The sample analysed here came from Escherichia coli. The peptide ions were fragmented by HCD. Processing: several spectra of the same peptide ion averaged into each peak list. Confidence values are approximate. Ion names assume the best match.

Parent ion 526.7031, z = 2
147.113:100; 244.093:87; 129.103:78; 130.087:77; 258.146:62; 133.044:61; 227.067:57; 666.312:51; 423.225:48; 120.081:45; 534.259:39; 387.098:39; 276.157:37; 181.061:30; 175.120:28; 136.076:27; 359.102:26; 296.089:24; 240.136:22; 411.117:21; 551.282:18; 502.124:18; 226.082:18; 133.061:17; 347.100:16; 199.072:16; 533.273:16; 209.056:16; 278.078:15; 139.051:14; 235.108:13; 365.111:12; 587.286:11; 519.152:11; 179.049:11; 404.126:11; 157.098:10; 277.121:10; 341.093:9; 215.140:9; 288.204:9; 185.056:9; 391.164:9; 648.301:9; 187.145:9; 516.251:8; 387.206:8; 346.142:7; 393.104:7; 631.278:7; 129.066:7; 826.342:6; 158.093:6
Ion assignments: y1+ +K 147.113, y2+ +E 276.157, y3+ +F 423.225, y4+ +Q 551.282, y5+ +D 666.312, y6+ +C(cam) 826.342, b2+ +Q(pyro)N(deam) 227.067, b3+ +C(cam) 387.098, b4+ +D 502.124, y1-H2O+ 129.103, y1-NH3+ 130.087, y2-H2O+ 258.146, y4-H2O+ 533.273, y4-NH3+ 534.259, y5-H2O+ 648.301, b2-H2O+ 209.056, a2+ 199.072, a3+ 359.102, int DQ 244.093, int FE 277.121, int DQF 391.164, int C(cam)DQ 404.126, int N(deam)C(cam)DQ 519.152, F immonium 120.081, C(cam) immonium 133.044
Candidate sequences:
- Q(pyro)N(deam)C(cam)DQFEK (99%)
PTMs: cyclisation to pyroglutamate on Q1, deamidation on N2 and carbamidomethylation on C3
Elemental formula: C43H61N11O18S
Calculated mass: 1051.3917 Da
Order not fixed by the main ion series: Q1-N2